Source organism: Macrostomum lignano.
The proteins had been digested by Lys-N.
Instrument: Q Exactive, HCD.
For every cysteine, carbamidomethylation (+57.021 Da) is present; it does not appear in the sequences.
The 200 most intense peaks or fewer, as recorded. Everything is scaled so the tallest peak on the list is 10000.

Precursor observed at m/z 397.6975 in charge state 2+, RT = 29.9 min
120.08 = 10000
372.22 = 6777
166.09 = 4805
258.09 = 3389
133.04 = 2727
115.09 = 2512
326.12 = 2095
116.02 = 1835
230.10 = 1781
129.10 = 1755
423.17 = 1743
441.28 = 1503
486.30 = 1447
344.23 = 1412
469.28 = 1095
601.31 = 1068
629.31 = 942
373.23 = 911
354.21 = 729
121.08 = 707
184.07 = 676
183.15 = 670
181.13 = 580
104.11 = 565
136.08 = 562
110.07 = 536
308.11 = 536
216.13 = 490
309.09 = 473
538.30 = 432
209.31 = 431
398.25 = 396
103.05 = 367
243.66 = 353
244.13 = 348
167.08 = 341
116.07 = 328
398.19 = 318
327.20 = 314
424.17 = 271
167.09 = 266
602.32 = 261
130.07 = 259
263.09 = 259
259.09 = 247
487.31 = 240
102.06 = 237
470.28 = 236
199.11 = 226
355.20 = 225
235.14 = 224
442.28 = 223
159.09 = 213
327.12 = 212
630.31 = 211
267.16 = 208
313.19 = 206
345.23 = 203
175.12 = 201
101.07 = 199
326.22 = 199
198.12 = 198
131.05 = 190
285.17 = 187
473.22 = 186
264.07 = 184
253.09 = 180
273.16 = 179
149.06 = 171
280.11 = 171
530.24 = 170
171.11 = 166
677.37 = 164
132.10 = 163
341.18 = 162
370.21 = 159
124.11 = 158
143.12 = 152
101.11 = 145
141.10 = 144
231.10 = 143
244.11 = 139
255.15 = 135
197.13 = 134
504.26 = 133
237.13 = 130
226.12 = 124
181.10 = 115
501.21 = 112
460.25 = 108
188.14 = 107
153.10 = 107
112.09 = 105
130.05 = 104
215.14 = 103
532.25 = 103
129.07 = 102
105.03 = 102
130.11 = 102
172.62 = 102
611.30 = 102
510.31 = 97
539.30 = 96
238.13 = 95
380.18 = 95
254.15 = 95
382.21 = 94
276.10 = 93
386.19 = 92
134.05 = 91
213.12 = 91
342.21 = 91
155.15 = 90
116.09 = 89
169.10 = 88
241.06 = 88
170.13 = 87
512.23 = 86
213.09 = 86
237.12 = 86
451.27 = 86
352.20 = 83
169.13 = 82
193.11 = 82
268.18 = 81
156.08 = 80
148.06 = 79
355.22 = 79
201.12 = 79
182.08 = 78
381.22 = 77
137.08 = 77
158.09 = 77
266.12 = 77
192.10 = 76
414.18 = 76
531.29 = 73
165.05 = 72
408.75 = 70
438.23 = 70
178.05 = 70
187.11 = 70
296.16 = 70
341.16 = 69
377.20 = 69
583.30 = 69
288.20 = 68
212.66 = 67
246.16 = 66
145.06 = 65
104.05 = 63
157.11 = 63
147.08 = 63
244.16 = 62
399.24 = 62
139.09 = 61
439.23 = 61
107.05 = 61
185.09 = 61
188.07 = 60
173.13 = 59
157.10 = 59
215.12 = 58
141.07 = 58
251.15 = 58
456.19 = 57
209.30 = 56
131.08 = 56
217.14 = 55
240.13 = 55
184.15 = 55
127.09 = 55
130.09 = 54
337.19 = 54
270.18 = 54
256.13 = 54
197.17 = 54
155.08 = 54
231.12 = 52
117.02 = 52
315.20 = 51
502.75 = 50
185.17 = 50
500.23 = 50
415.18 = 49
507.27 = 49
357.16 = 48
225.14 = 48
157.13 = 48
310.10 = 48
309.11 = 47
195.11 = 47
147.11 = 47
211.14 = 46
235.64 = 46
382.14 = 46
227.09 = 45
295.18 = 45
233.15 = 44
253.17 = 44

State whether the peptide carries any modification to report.
No, nothing to report.

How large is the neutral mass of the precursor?
793.380 Da, i.e. (m/z − 1.00728) × 2.

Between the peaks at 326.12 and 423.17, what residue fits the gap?
The step is 97.05; proline (P) has residue mass 97.05 and matches it.

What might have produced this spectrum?
  KSGVPCF (0.99)

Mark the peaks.
y1 +F	166.09
y2 +C	326.12
y3 +P	423.17
b2 +KS	216.13
b3 +G	273.16
b4 +V	372.22
b5 +P	469.28
b5 2+	235.14
b6 +C	629.31
y2-H2O	308.11
b2-H2O	198.12
b2-NH3	199.11
b3-H2O	255.15
b3-NH3	256.13
b4-H2O	354.21
b4-NH3	355.20
b5-H2O	451.27
b6-H2O	611.30
a1	101.11
a2	188.14
a4	344.23
a5	441.28
a6	601.31
internal-GV-CO	129.10
internal-SG	145.06
internal-GV	157.10
internal-VP-CO	169.13
internal-VP	197.13
internal-SGV-H2O	226.12
internal-PC-CO	230.10
internal-SGV	244.13
internal-GVP	254.15
internal-PC	258.09
internal-SGVP	341.18
internal-VPC	357.16
internal-GVPC	414.18
immonium F	120.08
immonium C(cam)	133.04
immonium F iso1	121.08
immonium C(cam) iso1	134.05
y1 iso1	167.09
b2 iso1	217.14
internal-PC-CO iso1	231.10
b5 2+ iso1	235.64
internal-PC iso1	259.09
y2-H2O iso1	309.11
y2 iso1	327.12
a4 iso1	345.23
b4-H2O iso1	355.22
b4 iso1	373.23
y3 iso1	424.17
a5 iso1	442.28
b5 iso1	470.28
a6 iso1	602.32
b6 iso1	630.31

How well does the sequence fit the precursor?
Calculated m/z: 397.6969; error: +1.5 ppm.

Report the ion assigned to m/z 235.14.
The m/z 235.14 peak is b5 2+, meaning the first 5 residues (KSGVP), charge 2+.